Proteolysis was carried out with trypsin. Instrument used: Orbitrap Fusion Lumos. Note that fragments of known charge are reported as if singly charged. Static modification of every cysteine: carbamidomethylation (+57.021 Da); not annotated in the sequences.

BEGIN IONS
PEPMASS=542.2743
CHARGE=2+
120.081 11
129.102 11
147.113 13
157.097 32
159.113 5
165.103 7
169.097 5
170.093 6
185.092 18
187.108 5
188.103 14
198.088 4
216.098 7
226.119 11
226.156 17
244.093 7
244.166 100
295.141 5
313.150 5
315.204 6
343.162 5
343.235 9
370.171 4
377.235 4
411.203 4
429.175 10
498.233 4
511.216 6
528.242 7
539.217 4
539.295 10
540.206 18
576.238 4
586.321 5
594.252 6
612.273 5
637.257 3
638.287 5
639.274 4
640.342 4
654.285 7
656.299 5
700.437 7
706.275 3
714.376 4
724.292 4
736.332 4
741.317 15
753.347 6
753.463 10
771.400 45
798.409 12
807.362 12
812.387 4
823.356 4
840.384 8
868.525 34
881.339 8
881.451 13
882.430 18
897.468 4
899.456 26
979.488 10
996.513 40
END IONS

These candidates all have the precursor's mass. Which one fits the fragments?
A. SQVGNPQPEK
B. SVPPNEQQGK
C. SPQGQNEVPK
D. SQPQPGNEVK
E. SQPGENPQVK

Pick C, SPQGQNEVPK.

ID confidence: 99%
Peak annotations:
- 147.113: y1
- 244.166: y2
- 343.235: y3
- 586.321: y5
- 714.376: y6
- 771.400: y7
- 899.456: y8
- 996.513: y9
- 185.092: b2
- 313.150: b3
- 370.171: b4
- 498.233: b5
- 612.273: b6
- 741.317: b7
- 840.384: b8
- 129.102: y1-H2O
- 226.156: y2-H2O
- 881.451: y8-H2O
- 882.430: y8-NH3
- 979.488: y9-NH3
- 295.141: b3-H2O
- 724.292: b7-NH3
- 823.356: b8-NH3
- 157.097: a2
- 812.387: a8
- 216.098: int. NE-CO
- 226.119: int. PQ
- 244.093: int. NE
- 343.162: int. NEV
- 429.175: int. GQNE
- 654.285: int. PQGQNE